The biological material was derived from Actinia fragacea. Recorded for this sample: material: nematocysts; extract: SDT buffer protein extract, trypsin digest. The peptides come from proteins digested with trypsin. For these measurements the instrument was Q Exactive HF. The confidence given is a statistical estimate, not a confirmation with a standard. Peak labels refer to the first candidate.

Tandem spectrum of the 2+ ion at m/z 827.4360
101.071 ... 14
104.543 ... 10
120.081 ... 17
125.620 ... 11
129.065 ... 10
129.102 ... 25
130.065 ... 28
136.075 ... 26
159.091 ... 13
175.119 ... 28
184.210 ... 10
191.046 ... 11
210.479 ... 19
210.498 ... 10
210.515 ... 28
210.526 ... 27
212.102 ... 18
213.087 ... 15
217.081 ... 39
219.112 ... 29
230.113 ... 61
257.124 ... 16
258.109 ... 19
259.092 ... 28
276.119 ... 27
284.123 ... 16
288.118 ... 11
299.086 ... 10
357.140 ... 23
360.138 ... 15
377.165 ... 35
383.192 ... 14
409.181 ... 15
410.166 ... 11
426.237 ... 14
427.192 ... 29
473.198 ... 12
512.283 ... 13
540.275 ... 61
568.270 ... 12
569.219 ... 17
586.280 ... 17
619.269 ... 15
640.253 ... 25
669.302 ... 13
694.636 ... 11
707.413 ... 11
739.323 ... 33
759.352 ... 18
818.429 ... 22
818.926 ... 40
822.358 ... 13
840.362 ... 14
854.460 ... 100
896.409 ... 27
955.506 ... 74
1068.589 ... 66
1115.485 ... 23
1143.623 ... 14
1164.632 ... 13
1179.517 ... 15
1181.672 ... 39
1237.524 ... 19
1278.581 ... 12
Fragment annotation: 101.071: immonium Q; 120.081: immonium F; 175.119: y1; 217.081: b2; 257.124: internal-AGQ; 258.109: internal-EAG; 288.118: b3; 473.198: b5; 568.270: b6-H2O; 586.280: b6; 818.429: precursor-H2O++; 818.926: precursor-NH3++; 854.460: y7; 955.506: y8; 1068.589: y9; 1181.672: y10
ID: SEAGQLLTPHQAFVR
Confidence in the match: confident, 99%
Calculated mass: 1652.8635 Da; Mass error: -3.6 ppm; Share of listed intensity explained: 35%; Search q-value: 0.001; From protein: Dolichyl-diphosphooligosaccharide--protein glycosyltransferase subunit 2 (LOC116290094, A0A6P8HJS3); Observed mass: 1652.857 Da